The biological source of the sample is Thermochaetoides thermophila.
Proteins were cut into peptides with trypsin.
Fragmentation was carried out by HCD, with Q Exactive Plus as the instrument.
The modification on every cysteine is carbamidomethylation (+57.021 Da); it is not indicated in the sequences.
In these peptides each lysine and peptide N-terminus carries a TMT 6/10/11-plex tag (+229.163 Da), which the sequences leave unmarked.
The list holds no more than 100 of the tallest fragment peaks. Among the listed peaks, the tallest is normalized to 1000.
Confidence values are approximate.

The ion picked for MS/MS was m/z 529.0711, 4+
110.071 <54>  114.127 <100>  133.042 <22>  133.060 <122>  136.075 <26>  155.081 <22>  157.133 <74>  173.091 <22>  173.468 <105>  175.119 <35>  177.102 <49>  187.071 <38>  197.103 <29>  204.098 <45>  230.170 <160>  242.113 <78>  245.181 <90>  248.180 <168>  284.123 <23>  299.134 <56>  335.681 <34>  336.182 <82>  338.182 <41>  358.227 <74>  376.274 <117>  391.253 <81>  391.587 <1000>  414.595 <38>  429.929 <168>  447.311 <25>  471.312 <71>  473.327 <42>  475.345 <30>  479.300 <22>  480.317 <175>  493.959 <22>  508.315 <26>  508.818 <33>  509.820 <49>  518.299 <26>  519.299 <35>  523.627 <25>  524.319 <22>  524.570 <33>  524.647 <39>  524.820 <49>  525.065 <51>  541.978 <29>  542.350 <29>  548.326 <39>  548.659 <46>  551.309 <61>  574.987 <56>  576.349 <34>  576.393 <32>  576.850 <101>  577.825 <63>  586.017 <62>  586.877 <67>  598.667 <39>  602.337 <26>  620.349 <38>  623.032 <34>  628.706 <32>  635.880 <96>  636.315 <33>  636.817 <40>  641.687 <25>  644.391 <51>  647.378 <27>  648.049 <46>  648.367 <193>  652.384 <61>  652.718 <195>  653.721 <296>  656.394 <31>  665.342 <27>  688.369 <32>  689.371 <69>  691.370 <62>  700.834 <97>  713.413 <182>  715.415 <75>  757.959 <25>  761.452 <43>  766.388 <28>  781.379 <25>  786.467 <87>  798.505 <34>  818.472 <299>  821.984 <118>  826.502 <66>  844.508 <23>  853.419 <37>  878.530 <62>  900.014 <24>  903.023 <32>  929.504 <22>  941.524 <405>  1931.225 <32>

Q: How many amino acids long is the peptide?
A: 14 amino acid residues.

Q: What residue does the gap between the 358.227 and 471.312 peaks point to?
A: Observed 113.085, residue mass 113.084, matched to leucine or isoleucine (L/I).

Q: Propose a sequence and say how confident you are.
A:
#1 QIAGGGLN[+0.9840]GRPEKK | near certain, 99%

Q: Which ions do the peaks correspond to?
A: 230.170 [whole tag], 245.181 [y2+++], 358.227 [b1], 376.274 [y1], 391.587 [y6+++], 429.929 [y7+++], 471.312 [b2], 480.317 [y4++], 524.570 [precursor-H2O++++], 524.647 [y11+++], 524.820 [precursor-NH3++++], 542.350 [b3], 548.326 [y12+++], 548.659 [y12+++ iso1], 577.825 [b10++], 586.017 [y13+++], 586.877 [y6++], 635.880 [y7-NH3++], 644.391 [y7++], 656.394 [b5], 713.413 [b6], 757.959 [y10++], 786.467 [y11++], 798.505 [a7], 821.984 [y12++], 826.502 [b7], 878.530 [y13++], 941.524 [b8]

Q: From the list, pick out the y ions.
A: y1, y2, y4, y6, y7, y10, y11, y12 and y13.